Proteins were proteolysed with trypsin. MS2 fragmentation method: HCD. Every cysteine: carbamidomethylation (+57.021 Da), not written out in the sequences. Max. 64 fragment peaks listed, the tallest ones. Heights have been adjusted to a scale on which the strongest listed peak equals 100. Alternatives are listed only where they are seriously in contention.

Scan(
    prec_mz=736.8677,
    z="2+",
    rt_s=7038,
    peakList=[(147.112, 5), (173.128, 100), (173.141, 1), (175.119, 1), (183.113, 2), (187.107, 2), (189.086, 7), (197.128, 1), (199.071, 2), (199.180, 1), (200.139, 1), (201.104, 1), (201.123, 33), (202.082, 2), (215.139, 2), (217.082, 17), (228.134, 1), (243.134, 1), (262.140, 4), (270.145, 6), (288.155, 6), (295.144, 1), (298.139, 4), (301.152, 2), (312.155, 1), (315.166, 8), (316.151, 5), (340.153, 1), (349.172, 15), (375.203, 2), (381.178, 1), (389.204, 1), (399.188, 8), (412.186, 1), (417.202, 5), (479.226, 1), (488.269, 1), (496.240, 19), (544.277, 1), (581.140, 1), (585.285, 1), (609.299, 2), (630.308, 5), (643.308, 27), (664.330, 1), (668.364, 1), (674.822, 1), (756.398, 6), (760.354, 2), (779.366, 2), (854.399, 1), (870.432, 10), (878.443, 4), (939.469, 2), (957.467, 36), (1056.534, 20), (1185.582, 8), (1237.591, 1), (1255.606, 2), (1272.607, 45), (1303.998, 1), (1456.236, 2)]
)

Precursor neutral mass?
M = (m/z − 1.00728) × 2 = 1471.721 Da.

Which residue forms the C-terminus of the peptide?
It is lysine (K).

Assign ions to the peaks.
173.13 a_2 | 1272.61 y_11 | 957.47 y_8 | 201.12 b_2 | 643.31 y_5 | 1056.53 y_9 | 496.24 y_4 | 217.08 SE internal | 349.17 y_3 | 870.43 y_7 | 399.19 b_4-H2O | 315.17 SNI internal | 1185.58 y_10 | 189.09 SE-CO internal | 288.16 b_3 | 756.40 y_6 | 270.15 b_3-H2O | 316.15 VSE internal | 417.20 b_4 | 147.11 y_1 | 298.14 VSE-H2O internal | 262.14 y_2 | 301.15 VSN internal | 202.08 SN internal | 183.11 b_2-H2O | 187.11 VS internal | 375.20 NIF internal | 199.07 SE-H2O internal | 585.29 b_6-H2O | 389.20 a_4 | 228.13 NI internal | 295.14 FF internal | 200.14 NI-CO internal

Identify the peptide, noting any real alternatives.
TVSEVSNIFFSDK
Certainty: confident, 99%